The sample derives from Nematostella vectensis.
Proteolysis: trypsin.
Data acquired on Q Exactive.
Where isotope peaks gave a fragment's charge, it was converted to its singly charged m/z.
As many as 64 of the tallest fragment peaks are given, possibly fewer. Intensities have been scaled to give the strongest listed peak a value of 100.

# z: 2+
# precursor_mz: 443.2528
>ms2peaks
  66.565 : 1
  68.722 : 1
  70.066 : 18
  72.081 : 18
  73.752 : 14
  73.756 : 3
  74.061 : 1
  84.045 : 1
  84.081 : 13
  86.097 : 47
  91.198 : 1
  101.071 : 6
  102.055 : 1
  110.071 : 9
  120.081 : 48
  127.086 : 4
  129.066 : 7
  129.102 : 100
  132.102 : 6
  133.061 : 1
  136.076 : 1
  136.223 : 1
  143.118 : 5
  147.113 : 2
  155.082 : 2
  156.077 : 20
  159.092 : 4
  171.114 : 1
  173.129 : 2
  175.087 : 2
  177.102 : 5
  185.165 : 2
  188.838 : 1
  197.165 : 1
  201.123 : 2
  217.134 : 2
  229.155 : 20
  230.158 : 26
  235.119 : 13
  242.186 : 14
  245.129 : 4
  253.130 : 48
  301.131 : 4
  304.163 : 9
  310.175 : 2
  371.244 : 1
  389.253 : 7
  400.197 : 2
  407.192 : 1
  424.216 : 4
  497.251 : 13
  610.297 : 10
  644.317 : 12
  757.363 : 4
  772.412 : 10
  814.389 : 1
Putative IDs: {"IKFPFPH": "confident"}
Calculated mass: 884.4909 Da
Mass error: +0.2 ppm
Intensity explained: 50%
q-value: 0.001
From protein: 60S ribosomal protein L18a (NEMVEDRAFT_v1g163400, A7RW50)
Residues: 150-156
Precursor neutral mass: 884.491 Da
Order not shown by the fragments: none
Fragment assignments: 156.077 -> y1; 253.130 -> y2; 400.197 -> y3; 497.251 -> y4; 644.317 -> y5; 772.412 -> y6; 242.186 -> b2; 389.253 -> b3; 235.119 -> y2-H2O; 371.244 -> b3-H2O; 217.134 -> internal FP-CO; 245.129 -> internal FP; 70.066 -> immonium P; 84.081 -> immonium K-NH3; 86.097 -> immonium L/I; 110.071 -> immonium H; 120.081 -> immonium F